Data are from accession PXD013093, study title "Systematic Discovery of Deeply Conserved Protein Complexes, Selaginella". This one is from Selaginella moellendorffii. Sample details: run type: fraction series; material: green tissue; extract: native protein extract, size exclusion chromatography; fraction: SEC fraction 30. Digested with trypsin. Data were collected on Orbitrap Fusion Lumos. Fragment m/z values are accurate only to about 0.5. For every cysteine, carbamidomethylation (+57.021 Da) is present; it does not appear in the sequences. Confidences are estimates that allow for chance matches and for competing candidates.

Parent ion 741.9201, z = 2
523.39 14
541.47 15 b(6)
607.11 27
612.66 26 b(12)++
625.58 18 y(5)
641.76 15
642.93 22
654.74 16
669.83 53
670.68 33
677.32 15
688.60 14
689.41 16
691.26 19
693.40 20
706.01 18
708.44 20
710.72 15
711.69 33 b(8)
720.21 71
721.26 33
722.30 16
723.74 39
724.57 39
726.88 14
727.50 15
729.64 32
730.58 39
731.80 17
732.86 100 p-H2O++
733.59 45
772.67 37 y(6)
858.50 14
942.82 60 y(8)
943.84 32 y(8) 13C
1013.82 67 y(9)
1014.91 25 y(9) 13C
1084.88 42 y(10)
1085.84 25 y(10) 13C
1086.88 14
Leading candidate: TPSLAAGLFLDHLK (confidence 99%)
Calculated monoisotopic mass: 1481.8242 Da | Bond coverage: 6 of 13 | Precursor neutral mass: 1481.826 Da | Peptide ends: one end was not made by the enzyme